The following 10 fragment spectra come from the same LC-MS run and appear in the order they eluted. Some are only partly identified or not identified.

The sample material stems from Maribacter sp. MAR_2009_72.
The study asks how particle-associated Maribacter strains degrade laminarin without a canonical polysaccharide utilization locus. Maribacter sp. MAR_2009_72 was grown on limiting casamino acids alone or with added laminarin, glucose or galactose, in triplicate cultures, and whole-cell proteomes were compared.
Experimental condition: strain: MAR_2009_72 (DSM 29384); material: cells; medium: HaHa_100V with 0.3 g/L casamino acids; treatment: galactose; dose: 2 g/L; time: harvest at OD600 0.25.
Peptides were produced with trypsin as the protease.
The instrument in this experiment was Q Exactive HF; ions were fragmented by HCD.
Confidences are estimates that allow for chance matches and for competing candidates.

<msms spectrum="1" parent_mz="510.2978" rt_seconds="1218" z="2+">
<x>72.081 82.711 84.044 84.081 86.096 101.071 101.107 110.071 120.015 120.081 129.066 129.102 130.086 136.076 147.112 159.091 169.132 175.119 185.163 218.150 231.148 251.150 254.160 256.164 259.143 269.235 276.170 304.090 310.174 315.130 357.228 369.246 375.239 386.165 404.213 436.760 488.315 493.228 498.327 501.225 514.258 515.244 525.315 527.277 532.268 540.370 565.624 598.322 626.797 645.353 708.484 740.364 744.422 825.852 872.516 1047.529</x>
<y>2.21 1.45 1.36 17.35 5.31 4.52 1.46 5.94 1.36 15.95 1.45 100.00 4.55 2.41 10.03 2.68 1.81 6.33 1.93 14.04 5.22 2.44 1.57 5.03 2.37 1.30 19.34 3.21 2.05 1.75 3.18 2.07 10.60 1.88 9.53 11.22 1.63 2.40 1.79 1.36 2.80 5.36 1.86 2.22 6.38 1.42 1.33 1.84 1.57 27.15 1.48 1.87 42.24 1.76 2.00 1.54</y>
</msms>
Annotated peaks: 129.102: y1-H2O; 744.422: y7; 645.353: y6; 276.170: b2; 84.081: K-NH3 immonium; 120.081: F immonium; 218.150: y2; 436.760: y8²⁺; 375.239: b3; 147.112: y1; 404.213: y4; 532.268: y5; 515.244: y5-NH3; 86.096: L/I immonium; 130.086: y1-NH3; 101.071: Q immonium; 357.228: b3-H2O; 514.258: y5-H2O; 259.143: b2-NH3; 72.081: V immonium; 872.516: y8; 386.165: internal-QGEA; 315.130: internal-QGE; 488.315: b4; 101.107: K immonium; 84.044: E-H2O immonium
Top hit: FKVIQGEAK
Estimated confidence: firm
Chemical formula: C47H78N12O13; Matched intensity: 82%

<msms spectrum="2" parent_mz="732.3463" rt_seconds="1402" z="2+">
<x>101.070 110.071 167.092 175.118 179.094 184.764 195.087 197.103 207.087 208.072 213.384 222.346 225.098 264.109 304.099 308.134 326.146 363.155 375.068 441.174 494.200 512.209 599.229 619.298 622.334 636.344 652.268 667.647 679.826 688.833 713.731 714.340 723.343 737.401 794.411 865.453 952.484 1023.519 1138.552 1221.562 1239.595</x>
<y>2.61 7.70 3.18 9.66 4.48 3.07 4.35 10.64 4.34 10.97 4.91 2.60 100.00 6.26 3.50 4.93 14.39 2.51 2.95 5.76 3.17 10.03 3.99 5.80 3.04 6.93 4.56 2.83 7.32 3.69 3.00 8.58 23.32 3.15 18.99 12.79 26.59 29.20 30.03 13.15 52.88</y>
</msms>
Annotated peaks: 225.098: b2; 1239.595: y12; 1138.552: y11; 1023.519: y10; 952.484: y9; 723.343: p-H2O²⁺; 794.411: y7; 326.146: b3; 865.453: y8; 197.103: a2; 512.209: b5; 175.118: y1; 110.071: H immonium; 679.826: y13-H2O²⁺; 636.344: y5; 441.174: b4; 308.134: b3-H2O; 652.268: b7-H2O; 207.087: b2-H2O; 688.833: y13²⁺; 494.200: b5-H2O; 737.401: y6
Top hit: SHTDASAGTAYNLR
Estimated confidence: firm
Chemical formula: C60H94N20O23; Matched intensity: 81%

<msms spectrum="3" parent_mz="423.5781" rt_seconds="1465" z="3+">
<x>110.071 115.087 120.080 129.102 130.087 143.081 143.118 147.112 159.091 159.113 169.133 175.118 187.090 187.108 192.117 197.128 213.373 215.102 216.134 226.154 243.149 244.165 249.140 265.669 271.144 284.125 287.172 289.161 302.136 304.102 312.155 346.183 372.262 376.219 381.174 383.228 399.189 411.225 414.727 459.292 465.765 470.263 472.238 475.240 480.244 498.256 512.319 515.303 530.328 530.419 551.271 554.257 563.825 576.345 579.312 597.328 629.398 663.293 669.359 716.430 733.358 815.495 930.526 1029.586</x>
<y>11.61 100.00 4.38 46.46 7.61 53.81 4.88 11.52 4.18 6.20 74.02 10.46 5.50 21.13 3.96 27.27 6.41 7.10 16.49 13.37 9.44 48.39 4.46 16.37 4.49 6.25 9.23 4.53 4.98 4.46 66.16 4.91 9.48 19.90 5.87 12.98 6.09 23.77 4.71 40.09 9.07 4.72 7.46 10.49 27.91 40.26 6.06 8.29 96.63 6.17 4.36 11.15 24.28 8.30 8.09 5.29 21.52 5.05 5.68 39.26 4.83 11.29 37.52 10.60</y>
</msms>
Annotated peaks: 115.087: a2; 530.328: y5; 169.133: internal-PV-CO; 312.155: internal-PVD; 143.081: b2; 244.165: y2; 129.102: y1-H2O; 498.256: internal-PVDVS; 459.292: y4; 716.430: y7; 930.526: y9; 197.128: internal-PV; 563.825: y11²⁺; 411.225: internal-PVDV; 629.398: y6; 187.108: internal-VS; 376.219: y11³⁺; 216.134: internal-SK; 265.669: y5²⁺; 226.154: y2-H2O; 147.112: y1; 815.495: y8; 1029.586: y10; 372.262: y3; 287.172: internal-ASK; 465.765: y9²⁺; 515.303: y10²⁺; 130.087: y1-NH3; 215.102: internal-VD; 284.125: internal-DVS-H2O; 159.113: internal-VS-CO; 512.319: y5-H2O; 302.136: internal-DVS
Top hit: AAPVDVSVASKPK
Estimated confidence: firm
Chemical formula: C56H97N15O18; Matched intensity: 81%

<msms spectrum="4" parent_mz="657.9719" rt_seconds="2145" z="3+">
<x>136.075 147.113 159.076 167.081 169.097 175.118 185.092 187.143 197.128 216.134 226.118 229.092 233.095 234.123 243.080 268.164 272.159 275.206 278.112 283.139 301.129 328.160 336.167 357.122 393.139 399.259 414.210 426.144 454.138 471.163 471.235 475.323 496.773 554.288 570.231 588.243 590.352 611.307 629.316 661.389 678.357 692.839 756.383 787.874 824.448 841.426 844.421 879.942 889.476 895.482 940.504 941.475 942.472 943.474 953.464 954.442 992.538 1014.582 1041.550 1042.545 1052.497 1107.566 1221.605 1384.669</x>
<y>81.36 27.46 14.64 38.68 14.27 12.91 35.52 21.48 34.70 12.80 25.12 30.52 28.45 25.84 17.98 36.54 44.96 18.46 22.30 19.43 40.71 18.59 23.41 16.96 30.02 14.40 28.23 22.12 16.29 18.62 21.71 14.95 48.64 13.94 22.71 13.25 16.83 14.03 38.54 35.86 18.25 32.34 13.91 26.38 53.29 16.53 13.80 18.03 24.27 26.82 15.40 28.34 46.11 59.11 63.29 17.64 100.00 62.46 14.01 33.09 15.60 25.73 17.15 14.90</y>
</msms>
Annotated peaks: 992.538: y9; 136.075: Y immonium; 824.448: y7; 496.773: y9²⁺; 661.389: y6; 692.839: y12²⁺; 393.139: internal-YND; 233.095: a2; 147.113: y1; 895.482: y8; 1107.566: y10; 570.231: b5-H2O; 471.163: b4-H2O; 328.160: internal-NNV; 275.206: y2; 243.080: b2-H2O; 1221.605: y11; 357.122: b3-H2O; 590.352: y5; 475.323: y4; 1384.669: y12; 611.307: y11²⁺; 554.288: y10²⁺; 588.243: b5
Top hit: EMNNVYNDPAYADTVKK
Estimated confidence: good
Chemical formula: C85H130N22O30S; Matched intensity: 40%

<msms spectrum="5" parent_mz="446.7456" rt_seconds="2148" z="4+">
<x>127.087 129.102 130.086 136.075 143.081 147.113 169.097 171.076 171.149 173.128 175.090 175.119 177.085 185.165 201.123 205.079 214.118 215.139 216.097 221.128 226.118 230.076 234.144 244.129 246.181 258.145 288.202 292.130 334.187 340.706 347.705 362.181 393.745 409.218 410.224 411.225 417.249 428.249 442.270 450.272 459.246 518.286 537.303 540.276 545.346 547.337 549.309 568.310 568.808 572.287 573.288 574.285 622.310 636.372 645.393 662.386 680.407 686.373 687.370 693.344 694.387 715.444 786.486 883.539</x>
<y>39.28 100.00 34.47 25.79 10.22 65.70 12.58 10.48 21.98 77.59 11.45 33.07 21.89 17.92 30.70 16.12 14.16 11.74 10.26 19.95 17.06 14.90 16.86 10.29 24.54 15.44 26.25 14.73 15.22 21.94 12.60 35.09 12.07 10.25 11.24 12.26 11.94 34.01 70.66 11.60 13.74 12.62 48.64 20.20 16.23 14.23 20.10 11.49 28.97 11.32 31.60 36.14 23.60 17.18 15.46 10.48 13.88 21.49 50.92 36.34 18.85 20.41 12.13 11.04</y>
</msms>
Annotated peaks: 442.270: y8²⁺; 175.119: y1; 288.202: y2; 715.444: y6; 545.346: y4; 786.486: y7; 393.745: y7²⁺; 417.249: y3; 883.539: y8
Top hit: LKDISDNDPAGIKEIR
Estimated confidence: good
Chemical formula: C76H130N22O27; Matched intensity: 14%

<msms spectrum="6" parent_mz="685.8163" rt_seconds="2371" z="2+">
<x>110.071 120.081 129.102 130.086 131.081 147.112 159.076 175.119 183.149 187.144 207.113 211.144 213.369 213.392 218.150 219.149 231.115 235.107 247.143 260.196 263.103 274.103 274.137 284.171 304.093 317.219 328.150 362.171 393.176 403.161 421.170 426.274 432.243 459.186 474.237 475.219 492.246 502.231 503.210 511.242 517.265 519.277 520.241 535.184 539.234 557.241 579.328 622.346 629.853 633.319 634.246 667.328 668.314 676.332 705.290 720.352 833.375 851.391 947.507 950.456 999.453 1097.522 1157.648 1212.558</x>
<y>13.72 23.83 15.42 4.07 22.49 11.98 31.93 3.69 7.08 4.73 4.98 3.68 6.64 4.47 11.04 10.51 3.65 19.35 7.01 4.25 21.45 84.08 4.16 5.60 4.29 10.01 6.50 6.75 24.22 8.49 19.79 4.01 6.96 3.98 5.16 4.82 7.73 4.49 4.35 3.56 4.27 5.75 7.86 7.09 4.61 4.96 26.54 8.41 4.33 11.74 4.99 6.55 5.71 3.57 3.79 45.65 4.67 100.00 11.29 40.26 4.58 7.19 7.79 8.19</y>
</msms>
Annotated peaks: 851.391: y8; 274.103: b3; 720.352: y7; 950.456: y9; 159.076: b2; 393.176: a4; 120.081: F immonium; 131.081: a2; 263.103: internal-DF; 421.170: b4; 235.107: internal-DF-CO; 129.102: y1-H2O; 147.112: y1; 633.319: y6; 218.150: y2; 219.149: internal-FV-CO; 317.219: y3; 403.161: b4-H2O; 1212.558: y11; 520.241: b5; 492.246: a5; 1097.522: y10; 247.143: internal-FV; 432.243: y4; 362.171: internal-DFV; 519.277: y5; 833.375: y8-H2O; 502.231: b5-H2O; 130.086: y1-NH3; 231.115: internal-VM
Top hit: SADFVMSNSDVAK
Estimated confidence: firm
Chemical formula: C57H91N15O22S; Matched intensity: 74%

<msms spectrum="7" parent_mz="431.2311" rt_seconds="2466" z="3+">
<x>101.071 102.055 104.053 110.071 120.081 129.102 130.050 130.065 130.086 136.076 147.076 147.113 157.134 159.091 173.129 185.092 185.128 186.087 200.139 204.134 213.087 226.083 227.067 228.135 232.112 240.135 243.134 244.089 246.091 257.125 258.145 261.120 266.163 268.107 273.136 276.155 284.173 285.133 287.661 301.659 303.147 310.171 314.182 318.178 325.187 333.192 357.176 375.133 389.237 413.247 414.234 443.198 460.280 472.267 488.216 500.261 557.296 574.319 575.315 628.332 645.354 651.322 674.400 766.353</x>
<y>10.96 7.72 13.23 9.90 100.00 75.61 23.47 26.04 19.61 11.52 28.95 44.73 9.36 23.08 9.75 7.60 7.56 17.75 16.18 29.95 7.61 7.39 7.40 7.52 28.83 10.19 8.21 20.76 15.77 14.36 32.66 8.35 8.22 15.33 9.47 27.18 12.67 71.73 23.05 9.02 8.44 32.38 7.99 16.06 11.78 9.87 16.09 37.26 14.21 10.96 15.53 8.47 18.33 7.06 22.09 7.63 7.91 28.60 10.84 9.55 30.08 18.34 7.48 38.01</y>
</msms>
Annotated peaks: 120.081: F immonium; 129.102: y1-H2O; 147.113: y1; 258.145: y2-H2O; 645.354: y6; 574.319: y5; 276.155: y2; 159.091: W immonium; 287.661: y5²⁺; 130.086: y1-NH3; 460.280: y4; 200.139: b2; 257.125: internal-ANA; 389.237: y3; 628.332: y6-NH3; 314.182: b3; 557.296: y5-NH3; 102.055: E immonium; 500.261: b4; 472.267: a4
Top hit: AKNWFANAIEK
Estimated confidence: firm
Chemical formula: C60H90N16O16; Matched intensity: 42%

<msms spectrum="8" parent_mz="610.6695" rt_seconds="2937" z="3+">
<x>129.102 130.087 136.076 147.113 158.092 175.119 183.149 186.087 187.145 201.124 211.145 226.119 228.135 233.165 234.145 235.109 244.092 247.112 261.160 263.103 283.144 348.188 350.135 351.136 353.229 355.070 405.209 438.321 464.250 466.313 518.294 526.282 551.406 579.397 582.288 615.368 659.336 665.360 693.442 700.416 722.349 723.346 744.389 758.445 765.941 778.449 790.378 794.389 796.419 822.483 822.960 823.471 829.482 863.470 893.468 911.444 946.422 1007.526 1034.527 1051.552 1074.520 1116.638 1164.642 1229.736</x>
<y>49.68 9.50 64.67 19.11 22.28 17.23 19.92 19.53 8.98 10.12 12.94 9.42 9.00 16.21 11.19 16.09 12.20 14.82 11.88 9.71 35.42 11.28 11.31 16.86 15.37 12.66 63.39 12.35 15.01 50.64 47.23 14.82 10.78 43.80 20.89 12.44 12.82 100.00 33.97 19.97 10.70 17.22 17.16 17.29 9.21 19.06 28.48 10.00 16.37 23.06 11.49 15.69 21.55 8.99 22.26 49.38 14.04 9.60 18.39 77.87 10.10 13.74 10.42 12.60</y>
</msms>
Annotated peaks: 129.102: y1-H2O; 158.092: a2; 700.416: y12²⁺; 186.087: b2; 147.113: y1; 1116.638: y9; 1229.736: y10; 615.368: y10²⁺; 822.960: y14²⁺; 130.087: y1-NH3; 765.941: y13²⁺
Top hit: NANMGLISDIKQELRK
Estimated confidence: tentative
Competing matches: NANMGIISDIKQELRK, tentative
Another precursor seems to contribute: RPVIINENDIFIGNSK/3 at m/z 610.34, with 234.145: y2; 348.188: y3; 353.229: b3; 405.209: y4; 466.313: b4; 518.294: y5; 579.397: b5; 665.360: y6; 693.442: b6; 778.449: y7; 822.483: b7; 893.468: y8; 1051.552: b9; 1164.642: b10

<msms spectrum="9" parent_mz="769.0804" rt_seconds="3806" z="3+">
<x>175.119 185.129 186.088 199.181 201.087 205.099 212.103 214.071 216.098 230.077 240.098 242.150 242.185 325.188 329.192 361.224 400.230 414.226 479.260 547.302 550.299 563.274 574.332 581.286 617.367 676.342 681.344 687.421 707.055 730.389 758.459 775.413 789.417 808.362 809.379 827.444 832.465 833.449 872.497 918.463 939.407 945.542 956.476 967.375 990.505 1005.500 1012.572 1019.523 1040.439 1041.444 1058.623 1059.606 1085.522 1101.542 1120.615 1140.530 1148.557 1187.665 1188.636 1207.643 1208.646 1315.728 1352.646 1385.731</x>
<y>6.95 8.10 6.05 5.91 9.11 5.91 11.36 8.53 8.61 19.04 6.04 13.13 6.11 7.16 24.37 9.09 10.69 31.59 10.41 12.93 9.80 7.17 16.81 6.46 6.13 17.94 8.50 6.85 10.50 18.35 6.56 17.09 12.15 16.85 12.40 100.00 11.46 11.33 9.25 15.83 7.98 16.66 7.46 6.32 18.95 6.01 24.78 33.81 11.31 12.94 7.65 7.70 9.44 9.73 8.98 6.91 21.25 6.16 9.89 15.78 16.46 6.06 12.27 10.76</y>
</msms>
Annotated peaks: 827.444: y8; 414.226: y8²⁺; 990.505: y9; 730.389: y7; 945.542: b8; 242.150: internal-AVA; 832.465: b7; 479.260: internal-PPNAV; 550.299: internal-PPNAVA; 1101.542: y10-NH3; 1058.623: b9; 1187.665: b10; 617.367: b5; 242.185: b2; 1315.728: b11
Top hit: IKEFVSQILEQYPPNAVAMK
Estimated confidence: good
Chemical formula: C106H169N25O30S; Matched intensity: 32%
Another precursor seems to contribute: AEFDQFNDPVVTMNMNSAGSK/3 at m/z 768.01, with 201.087: b2; 563.274: y6; 808.362: y8; 939.407: y9; 967.375: b8

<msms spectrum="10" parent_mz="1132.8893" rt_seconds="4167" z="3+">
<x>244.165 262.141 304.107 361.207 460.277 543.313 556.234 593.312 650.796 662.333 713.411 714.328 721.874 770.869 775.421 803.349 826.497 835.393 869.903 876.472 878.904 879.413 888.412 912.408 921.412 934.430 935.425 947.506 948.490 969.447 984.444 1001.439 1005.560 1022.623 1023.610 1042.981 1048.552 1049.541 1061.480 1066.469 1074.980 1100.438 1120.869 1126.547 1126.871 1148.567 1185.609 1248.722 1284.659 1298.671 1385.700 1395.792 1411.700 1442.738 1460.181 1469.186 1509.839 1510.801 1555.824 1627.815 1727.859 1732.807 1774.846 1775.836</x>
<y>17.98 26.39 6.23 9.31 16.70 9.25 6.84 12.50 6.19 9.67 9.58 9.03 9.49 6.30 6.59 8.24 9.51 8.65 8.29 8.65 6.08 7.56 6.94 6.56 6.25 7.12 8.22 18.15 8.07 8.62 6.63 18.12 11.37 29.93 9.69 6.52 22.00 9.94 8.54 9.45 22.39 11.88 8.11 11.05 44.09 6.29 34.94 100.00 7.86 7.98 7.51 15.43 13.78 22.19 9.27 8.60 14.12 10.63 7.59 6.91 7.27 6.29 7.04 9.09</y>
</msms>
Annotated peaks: 1248.722: y12; 1022.623: y10; 1074.980: b19²⁺; 1001.439: b18²⁺; 244.165: y2; 1395.792: y13; 1509.839: y14; 1100.438: b10-H2O; 713.411: y7; 826.497: y8; 1066.469: b19-NH3²⁺; 543.313: y5; 714.328: b13²⁺; 835.393: b15²⁺; 869.903: b16-H2O²⁺; 935.425: b17-H2O²⁺; 879.413: b16²⁺+i; 770.869: b14²⁺; 878.904: b16²⁺
Top hit: TGDTM(+15.99)SDEKHPIVLESMNFPEPVIGIAVEPK
Estimated confidence: good
Chemical formula: C149H238N36O50S2; Matched intensity: 39%
Another precursor seems to contribute: QTTENPWDKYETEFALGTVHTATISDVVDK/3 at m/z 1132.55, with 262.141: y2; 361.207: y3; 460.277: y4; 662.333: y6; 775.421: y7; 876.472: y8; 947.506: y9; 1048.552: y10; 1185.609: y11; 1442.738: y14; 1555.824: y15